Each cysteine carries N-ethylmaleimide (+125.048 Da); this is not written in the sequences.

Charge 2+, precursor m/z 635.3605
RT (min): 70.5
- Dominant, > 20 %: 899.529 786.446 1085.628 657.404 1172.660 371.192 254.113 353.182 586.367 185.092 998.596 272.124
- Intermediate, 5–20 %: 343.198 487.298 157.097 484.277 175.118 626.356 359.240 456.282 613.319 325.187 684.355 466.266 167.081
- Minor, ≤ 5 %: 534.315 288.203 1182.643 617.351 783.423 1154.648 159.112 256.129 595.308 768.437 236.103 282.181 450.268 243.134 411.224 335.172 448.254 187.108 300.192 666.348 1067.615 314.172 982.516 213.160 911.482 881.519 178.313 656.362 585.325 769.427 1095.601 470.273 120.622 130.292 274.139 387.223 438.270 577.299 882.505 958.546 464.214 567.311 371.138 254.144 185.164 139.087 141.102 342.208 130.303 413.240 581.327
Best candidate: PSSVLEAVQALR (99%)
Modified residues: none | Molecular formula: C55H96N16O18 | Calculated monoisotopic mass: 1268.7089 Da | Precursor mass error: -1.9 ppm | Explained intensity: 94% | Neutral mass: 1268.706 Da
What each peak is: a2 at 157.097 | int. SV-CO at 159.112 | b2-H2O at 167.081 | y1 at 175.118 | b2 at 185.092 | int. VL-CO at 185.164 | int. SV at 187.108 | int. VL at 213.160 | int. LE at 243.134 | b3-H2O at 254.113 | int. SSV-H2O at 256.129 | b3 at 272.124 | int. SSV at 274.139 | int. SVL-H2O at 282.181 | y2 at 288.203 | int. SVL at 300.192 | int. LEA at 314.172 | a4 at 343.198 | b4-H2O at 353.182 | y3 at 359.240 | b4 at 371.192 | int. SSVL at 387.223 | int. VLEA at 413.240 | y8 2+ at 450.268 | a5 at 456.282 | b5-H2O at 466.266 | y4-NH3 at 470.273 | b5 at 484.277 | y4 at 487.298 | y10-H2O 2+ at 534.315 | a6 at 585.325 | y5 at 586.367 | b6-H2O at 595.308 | b6 at 613.319 | prec-H2O 2+ at 626.356 | a7 at 656.362 | y6 at 657.404 | b7-H2O at 666.348 | b7 at 684.355 | y7-H2O at 768.437 | b8 at 783.423 | y7 at 786.446 | y8-H2O at 881.519 | y8-NH3 at 882.505 | y8 at 899.529 | b9 at 911.482 | b10 at 982.516 | y9 at 998.596 | y10-H2O at 1067.615 | y10 at 1085.628 | b11 at 1095.601 | y11-H2O at 1154.648 | y11 at 1172.660

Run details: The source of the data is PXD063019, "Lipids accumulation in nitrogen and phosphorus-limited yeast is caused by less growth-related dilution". Organisms in this study: Yarrowia lipolytica and Rhodotorula toruloides. Conditions of this sample: strain: IFO0880; material: cells; method: label-free data-dependent acquisition, Orbitrap Fusion Lumos. The digest was prepared with trypsin. Fragmented using HCD.